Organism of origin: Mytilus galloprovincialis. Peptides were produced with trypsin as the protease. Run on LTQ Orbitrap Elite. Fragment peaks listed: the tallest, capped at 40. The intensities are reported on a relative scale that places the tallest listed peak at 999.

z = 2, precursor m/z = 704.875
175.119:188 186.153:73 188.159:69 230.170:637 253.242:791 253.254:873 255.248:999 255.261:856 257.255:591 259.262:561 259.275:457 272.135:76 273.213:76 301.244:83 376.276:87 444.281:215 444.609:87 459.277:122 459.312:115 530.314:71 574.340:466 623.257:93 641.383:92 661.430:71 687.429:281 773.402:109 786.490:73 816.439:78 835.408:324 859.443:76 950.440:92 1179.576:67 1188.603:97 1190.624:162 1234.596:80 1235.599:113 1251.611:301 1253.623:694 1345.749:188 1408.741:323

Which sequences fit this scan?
{"TK[TMT6plex]DLVSC[Carbamidomethyl]SNR": 0.99}

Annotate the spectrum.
{"y1": 175.119, "y5": 623.257, "y7": 835.408, "y8": 950.440, "b2": 459.312, "b3": 574.340, "b4": 687.429, "b5": 786.490, "y2-17": 272.135, "parent": 1408.741, "tag ion": 230.170}

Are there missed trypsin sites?
1, after K2.

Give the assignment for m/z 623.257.
The peak at m/z 623.257 belongs to y5, i.e. the last 5 residues (SCSNR), charge 1+.

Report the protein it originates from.
Vitellogenin domain-containing protein (MGAL_10B068583, A0A8B6DJL7), residues 69 to 78.